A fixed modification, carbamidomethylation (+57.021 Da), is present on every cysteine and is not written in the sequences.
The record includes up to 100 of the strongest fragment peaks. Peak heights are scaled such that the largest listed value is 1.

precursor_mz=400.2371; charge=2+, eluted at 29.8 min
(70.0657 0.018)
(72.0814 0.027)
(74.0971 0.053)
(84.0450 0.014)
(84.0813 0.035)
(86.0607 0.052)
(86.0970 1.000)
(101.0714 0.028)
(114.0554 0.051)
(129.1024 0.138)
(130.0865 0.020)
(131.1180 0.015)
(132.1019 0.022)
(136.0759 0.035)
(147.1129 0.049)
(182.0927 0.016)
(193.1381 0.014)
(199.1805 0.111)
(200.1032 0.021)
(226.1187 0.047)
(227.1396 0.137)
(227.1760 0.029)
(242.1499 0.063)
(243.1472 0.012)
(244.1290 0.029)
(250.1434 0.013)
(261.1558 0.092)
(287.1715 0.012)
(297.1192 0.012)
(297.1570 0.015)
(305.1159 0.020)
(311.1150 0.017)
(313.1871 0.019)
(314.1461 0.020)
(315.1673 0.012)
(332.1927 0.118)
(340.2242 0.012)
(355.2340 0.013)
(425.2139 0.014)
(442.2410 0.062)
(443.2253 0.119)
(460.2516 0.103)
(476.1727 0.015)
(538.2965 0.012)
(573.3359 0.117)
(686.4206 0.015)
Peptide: (ac)-ALLQANK (prob. 0.99)
Monoisotopic mass: 798.4600 Da | Precursor error: -0.4 ppm | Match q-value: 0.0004 | Neutral mass: 798.460 Da | Stretches of unproven order: none
Fragment ions:
- Imm-Q-NH3, 84.0450
- Imm-K-NH3, 84.0813
- a(1), 86.0607
- Imm-L/I, 86.0970
- Imm-Q, 101.0714
- b(1), 114.0554
- y(1)-H2O, 129.1024
- y(1)-NH3, 130.0865
- y(1), 147.1129
- int. LL-CO, 199.1805
- int. QA, 200.1032
- b(2), 227.1396
- int. LL, 227.1760
- int. LQ, 242.1499
- y(2)-H2O, 243.1472
- y(2)-NH3, 244.1290
- y(2), 261.1558
- y(5)++, 287.1715
- int. LQA, 313.1871
- int. QAN, 314.1461
- y(3)-NH3, 315.1673
- y(3), 332.1927
- b(3), 340.2242
- int. LLQ, 355.2340
- y(4)-H2O, 442.2410
- y(4)-NH3, 443.2253
- y(4), 460.2516
- y(5), 573.3359
- y(6), 686.4206

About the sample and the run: Species: Ursus arctos arctos. Conditions of this sample: material: blood plasma (EDTA); extract: 50K MWCO filter permeate. Protease: trypsin. Precursors were fragmented using HCD; instrument: Q Exactive HF.